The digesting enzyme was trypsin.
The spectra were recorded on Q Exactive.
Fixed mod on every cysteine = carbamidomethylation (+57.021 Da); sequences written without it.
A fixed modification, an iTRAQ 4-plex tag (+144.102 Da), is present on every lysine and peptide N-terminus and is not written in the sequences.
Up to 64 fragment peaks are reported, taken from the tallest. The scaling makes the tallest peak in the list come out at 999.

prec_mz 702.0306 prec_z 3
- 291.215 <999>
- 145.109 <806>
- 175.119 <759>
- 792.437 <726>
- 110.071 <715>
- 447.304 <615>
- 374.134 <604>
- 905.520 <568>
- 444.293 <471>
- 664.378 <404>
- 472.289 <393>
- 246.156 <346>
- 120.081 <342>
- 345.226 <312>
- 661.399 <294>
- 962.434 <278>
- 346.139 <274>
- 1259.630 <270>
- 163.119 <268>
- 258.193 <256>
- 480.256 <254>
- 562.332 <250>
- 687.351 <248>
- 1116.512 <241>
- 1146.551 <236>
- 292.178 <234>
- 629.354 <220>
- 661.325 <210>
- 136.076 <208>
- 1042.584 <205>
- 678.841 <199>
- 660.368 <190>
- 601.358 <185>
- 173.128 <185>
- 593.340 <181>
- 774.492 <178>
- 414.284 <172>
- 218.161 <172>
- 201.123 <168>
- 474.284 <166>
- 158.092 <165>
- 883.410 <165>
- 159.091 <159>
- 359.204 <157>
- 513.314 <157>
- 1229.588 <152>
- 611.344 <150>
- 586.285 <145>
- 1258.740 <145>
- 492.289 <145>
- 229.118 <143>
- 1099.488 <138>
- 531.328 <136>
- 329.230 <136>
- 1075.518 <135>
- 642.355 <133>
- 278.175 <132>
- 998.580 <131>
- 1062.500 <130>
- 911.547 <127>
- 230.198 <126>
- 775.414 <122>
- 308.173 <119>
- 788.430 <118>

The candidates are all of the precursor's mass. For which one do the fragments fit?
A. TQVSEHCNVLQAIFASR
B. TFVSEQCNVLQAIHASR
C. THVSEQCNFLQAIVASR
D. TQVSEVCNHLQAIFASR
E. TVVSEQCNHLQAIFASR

Final answer: E, TVVSEQCNHLQAIFASR.

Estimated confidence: 0.99
Peak assignments:
110.071	immonium H
120.081	immonium F
145.109	cleaved tag
158.092	y1-NH3
175.119	y1
218.161	a1
246.156	b1
345.226	b2
444.293	b3
480.256	y4
513.314	b4-H2O
531.328	b4
593.340	y5
642.355	b5-H2O
660.368	b5
664.378	y6
775.414	y7-NH3
788.430	b6
792.437	y7
905.520	y8
1042.584	y9
1062.500	b8